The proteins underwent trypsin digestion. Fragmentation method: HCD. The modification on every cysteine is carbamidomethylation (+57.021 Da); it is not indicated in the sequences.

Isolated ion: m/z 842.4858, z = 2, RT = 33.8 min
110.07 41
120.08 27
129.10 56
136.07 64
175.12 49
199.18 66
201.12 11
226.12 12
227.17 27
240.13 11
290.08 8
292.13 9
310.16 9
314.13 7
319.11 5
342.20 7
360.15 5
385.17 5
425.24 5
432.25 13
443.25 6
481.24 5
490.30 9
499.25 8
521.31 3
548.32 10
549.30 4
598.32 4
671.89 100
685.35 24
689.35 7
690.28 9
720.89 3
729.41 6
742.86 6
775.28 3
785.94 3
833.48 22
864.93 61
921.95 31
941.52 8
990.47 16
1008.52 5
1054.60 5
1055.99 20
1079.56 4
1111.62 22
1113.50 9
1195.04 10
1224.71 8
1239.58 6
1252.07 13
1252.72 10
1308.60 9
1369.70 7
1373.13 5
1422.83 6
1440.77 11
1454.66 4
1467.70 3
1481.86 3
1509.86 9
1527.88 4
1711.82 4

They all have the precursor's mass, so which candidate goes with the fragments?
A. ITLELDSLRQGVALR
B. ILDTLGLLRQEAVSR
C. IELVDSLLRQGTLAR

ILDTLGLLRQEAVSR, listed as B. Matched b and y ions per candidate: 4 for A, 12 for B and 4 for C.

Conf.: 99%
Peaks accounted for:
- 671.89: y12 2+
- 199.18: a2
- 175.12: y1
- 227.17: b2
- 1111.62: y10-NH3
- 833.48: precursor-H2O 2+
- 432.25: y4
- 1440.77: y13-NH3
- 1252.72: b11
- 1509.86: b14
- 941.52: y8-NH3
- 1224.71: y11-NH3
- 342.20: b3
- 689.35: y6
- 729.41: y13 2+
- 1422.83: b13
- 443.25: b4
- 425.24: b4-H2O
- 1054.60: y9-NH3
- 720.89: y13-NH3 2+
- 1481.86: a14
- 785.94: y14 2+